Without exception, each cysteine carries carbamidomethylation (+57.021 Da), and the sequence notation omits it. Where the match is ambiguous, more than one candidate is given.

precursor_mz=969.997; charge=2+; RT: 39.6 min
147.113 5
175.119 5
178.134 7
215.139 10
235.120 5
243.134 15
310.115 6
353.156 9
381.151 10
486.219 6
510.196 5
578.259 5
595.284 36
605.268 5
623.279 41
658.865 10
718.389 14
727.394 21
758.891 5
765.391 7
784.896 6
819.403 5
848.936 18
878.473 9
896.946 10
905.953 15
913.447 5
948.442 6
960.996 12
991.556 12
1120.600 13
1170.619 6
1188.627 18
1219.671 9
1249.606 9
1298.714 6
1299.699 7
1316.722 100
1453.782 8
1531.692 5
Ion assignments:
147.113 → y1
215.139 → a2
235.120 → int HP
243.134 → b2
310.115 → int GDH
381.151 → int AGDH
486.219 → b5
595.284 → a6
605.268 → b6-H2O
623.279 → b6
658.865 → y11 2+
718.389 → y12-H2O 2+
727.394 → y12 2+
758.891 → b14 2+
765.391 → y6
819.403 → b8
848.936 → y15 2+
878.473 → y7
896.946 → b16 2+
948.442 → b9
960.996 → parent-H2O 2+
991.556 → y8
1120.600 → y9
1219.671 → y10
1298.714 → y11-H2O
1299.699 → y11-NH3
1316.722 → y11
1453.782 → y12
Likeliest peptide: LEAGDHPVELLARDFEK, very strong, 99%
Mods: none
Elemental formula: C86H135N23O28
Backbone bonds with an ion: 10 of 16
Protein: SPARC (SPARC, P09486)
Measured neutral mass: 1937.979 Da

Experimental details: Sample origin: Homo sapiens. Conditioned medium fractionated with 30 kDa and 3 kDa spin filters; cell lysate short SDS-PAGE and in-gel digestion; nanoUPLC C18 reversed phase coupled to a Q Exactive Plus, positive mode, top-12 HCD, label-free. The sample: strain: primary adipose-derived stem cells; medium: StemPro E8 serum- and albumin-free medium; time: 24 h preconditioning; method: nanoUPLC C18 reversed phase, Q Exactive Plus, positive mode, label-free. Protein cleavage by trypsin. Precursors were fragmented using HCD.